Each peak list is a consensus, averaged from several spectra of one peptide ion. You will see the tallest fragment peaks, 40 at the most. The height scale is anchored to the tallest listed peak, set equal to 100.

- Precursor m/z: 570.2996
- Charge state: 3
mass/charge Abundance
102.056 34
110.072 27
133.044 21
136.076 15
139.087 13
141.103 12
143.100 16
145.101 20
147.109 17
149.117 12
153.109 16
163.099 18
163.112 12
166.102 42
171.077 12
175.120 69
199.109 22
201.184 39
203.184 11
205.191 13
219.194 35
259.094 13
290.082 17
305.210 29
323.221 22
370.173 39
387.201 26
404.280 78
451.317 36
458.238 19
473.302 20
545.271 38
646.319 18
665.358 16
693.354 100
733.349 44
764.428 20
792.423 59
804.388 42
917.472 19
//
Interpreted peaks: 175.120 [y1 +R] | 387.201 [y3 +PD] | 458.238 [y4 +A] | 545.271 [y5 +S] | 646.319 [y6 +T] | 733.349 [y7 +S] | 804.388 [y8 +A] | 917.472 [y9 +L] | 404.280 [b1 +[iTRAQ8plex]-V] | 693.354 [b3 +C[Carbamidomethyl]E] | 792.423 [b4 +V] | 370.173 [y3-NH3] | 665.358 [a3] | 764.428 [a4] | 290.082 [int. C[Carbamidomethyl]E] | 102.056 [E immonium] | 133.044 [C(cam) immonium] | 305.210 [cleaved tag]
Putative peptide: [iTRAQ8plex]-VC[Carbamidomethyl]EVLASTSAPDR
Probability: 0.99
Molecular formula: C64[13C]7H121N20[15N]O25S
Share of listed intensity explained: 61%
Source protein: Formate dehydrogenase, nitrate-inducible, major subunit (fdnG, P24183)
Order taken from the database: C2-E3, P11-D12

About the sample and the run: The sample derives from Escherichia coli. Tandem mass spectra were obtained by HCD.